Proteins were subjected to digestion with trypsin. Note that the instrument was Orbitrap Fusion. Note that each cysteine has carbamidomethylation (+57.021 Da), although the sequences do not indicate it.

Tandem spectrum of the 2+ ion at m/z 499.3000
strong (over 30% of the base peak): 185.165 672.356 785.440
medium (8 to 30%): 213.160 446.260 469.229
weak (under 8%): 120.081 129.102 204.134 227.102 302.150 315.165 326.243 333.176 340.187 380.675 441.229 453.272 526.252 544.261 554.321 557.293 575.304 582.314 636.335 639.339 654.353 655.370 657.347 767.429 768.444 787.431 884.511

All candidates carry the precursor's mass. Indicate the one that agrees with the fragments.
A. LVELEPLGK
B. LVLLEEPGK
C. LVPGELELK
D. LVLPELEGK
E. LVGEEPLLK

Final answer: D, LVLPELEGK. Matches (b and y ions) = 4 for A, 6 for B, 3 for C, 9 for D and 3 for E.

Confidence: 0.99
Interpreted peaks: y1-H2O (129.102) | a2 (185.165) | y2 (204.134) | b2 (213.160) | internal PE (227.102) | y3-H2O (315.165) | b3 (326.243) | y3 (333.176) | internal LPE (340.187) | y4 (446.260) | internal LPEL (453.272) | internal PELE (469.229) | internal PELEG (526.252) | y5-H2O (557.293) | y5 (575.304) | y6 (672.356) | y7-H2O (767.429) | y7 (785.440) | y8 (884.511)